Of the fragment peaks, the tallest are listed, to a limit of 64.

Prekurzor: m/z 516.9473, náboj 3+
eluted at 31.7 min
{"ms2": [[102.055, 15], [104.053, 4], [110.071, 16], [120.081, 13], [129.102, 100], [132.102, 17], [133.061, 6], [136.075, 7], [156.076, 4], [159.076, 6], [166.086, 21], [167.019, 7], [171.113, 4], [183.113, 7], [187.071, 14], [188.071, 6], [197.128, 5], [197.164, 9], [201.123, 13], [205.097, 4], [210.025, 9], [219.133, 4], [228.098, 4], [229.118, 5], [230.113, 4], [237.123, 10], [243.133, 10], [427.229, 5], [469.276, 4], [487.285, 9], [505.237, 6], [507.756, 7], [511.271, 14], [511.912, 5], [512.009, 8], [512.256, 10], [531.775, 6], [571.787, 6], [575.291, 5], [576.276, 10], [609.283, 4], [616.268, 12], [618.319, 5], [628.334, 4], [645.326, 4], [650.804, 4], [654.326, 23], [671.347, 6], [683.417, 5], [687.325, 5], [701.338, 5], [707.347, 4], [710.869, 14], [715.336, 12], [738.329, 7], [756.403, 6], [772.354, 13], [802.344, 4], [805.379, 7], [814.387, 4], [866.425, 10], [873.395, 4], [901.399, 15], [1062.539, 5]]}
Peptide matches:
1. KIGTSPVKEDKEAF | 99%
Chemical formula: C69H113N17O23
Explained intensity: 27%
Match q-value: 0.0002
Source protein: Inositol 1,4,5-trisphosphate-gated calcium channel ITPR1 (ITPR1, Q14643)
Position in protein: 417-430
Organism: Homo sapiens
Stretches of unproven order: G3-T4, P6-V7, D10-E12
Annotated peaks:
654.326	y12++
166.086	y1+
102.055	imm(E)
710.869	y13++
511.271	p-NH3+++
120.081	imm(F)
866.425	y7+
237.123	y2+
487.285	b5+
738.329	y6+
531.775	y9++
575.291	y10++
1062.539	y9+
609.283	y5+
645.326	y12-H2O++
469.276	b5-H2O+

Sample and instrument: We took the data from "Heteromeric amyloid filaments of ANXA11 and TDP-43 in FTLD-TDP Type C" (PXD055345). Species: Homo sapiens. Sample conditions: material: prefrontal cortex, sarkosyl-insoluble filament extract; clinical group: FTLD-TDP type C; extract: sarkosyl-insoluble, chymotrypsin digest; fraction: 1. Digestion enzyme: chymotrypsin. Recorded with HCD fragmentation (instrument: Q Exactive Plus).